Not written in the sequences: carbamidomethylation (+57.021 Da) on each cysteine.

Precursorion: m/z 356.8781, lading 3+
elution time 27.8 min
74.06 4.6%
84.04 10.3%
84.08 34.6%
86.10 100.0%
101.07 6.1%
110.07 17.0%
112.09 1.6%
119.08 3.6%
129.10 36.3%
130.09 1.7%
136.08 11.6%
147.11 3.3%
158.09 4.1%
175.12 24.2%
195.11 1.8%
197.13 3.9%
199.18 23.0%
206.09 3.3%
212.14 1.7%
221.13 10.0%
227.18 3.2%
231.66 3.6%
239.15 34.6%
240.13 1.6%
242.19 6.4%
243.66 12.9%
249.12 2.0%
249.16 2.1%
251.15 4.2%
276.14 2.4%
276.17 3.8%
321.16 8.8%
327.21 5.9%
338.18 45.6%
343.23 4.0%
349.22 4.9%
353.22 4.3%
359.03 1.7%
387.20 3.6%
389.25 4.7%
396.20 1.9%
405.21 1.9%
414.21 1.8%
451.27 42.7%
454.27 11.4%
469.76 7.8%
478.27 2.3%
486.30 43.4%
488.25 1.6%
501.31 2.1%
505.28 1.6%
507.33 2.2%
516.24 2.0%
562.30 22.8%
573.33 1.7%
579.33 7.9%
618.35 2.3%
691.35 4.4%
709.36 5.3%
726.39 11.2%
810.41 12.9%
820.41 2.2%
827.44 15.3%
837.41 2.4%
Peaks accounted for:
  74.06 immonium T
  84.04 immonium Q-NH3
  84.08 immonium K-NH3
  86.10 immonium L/I
  101.07 immonium Q
  112.09 immonium R-NH3
  136.08 immonium Y
  158.09 y(1)-NH3
  175.12 y(1)
  221.13 internal TF-CO
  242.19 b(2)
  249.12 internal TF
  276.14 internal FQ
  321.16 y(2)-NH3
  338.18 y(2)
  343.23 b(3)
  405.21 y(6)-H2O^2+
  451.27 y(3)
  469.76 y(7)-NH3^2+
  478.27 y(7)^2+
  505.28 internal KTFQ
  562.30 y(4)-NH3
  579.33 y(4)
  618.35 b(5)
  709.36 y(5)-NH3
  726.39 y(5)
  810.41 y(6)-NH3
  827.44 y(6)
Peptide matches:
- LKTFQIYR, 0.99
PTMs: none; Monoisotopic mass: 1067.6128 Da; Matched intensity: 61%; Backbone bonds with an ion: 7 of 7; Protein match: Succinate dehydrogenase [ubiquinone] iron-sulfur subunit, mitochondrial (SMACR_00236, A0A8S9A4C7); Protein positions: 50-57; Taxon: Sordaria macrospora; Observed mass: 1067.612 Da; Residues the ladder does not order: none

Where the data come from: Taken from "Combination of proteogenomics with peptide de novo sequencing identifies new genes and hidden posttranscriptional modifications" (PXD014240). The sample is from Sordaria macrospora. Sample details: strain: R19027 (wild type); genotype: wild type; genome: PRJNA391581; material: mycelium; time: 7 days; medium: BMM liquid medium; method: trypsin digestion, pH 8. Digested with trypsin.